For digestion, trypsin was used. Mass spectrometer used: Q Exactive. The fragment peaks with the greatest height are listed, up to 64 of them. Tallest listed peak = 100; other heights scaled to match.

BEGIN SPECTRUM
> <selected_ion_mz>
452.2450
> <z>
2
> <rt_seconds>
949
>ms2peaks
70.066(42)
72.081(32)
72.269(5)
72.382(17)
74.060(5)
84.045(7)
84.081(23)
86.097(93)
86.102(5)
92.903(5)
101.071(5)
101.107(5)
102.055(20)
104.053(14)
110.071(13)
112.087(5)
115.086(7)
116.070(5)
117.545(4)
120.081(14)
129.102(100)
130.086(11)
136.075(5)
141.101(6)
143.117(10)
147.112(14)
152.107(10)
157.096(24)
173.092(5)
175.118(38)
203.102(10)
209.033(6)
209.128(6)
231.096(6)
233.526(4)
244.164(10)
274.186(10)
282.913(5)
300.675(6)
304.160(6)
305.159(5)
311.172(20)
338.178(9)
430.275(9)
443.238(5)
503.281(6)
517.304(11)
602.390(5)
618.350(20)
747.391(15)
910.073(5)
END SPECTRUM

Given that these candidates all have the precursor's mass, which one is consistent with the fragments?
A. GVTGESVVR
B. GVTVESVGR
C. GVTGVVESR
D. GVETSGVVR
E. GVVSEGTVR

Option D. In terms of matched b and y ions, the counts are 4 for A, 3 for B, 3 for C, 7 for D and 4 for E.

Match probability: 0.99
Explained peaks: 72.081 immonium V; 74.060 immonium T; 84.045 immonium E-H2O; 102.055 immonium E; 112.087 immonium R-NH3; 129.102 a2; 157.096 b2; 175.118 y1; 274.186 y2; 300.675 y6-H2O^2; 430.275 y4; 443.238 precursor-H2O^2; 517.304 y5; 618.350 y6; 747.391 y7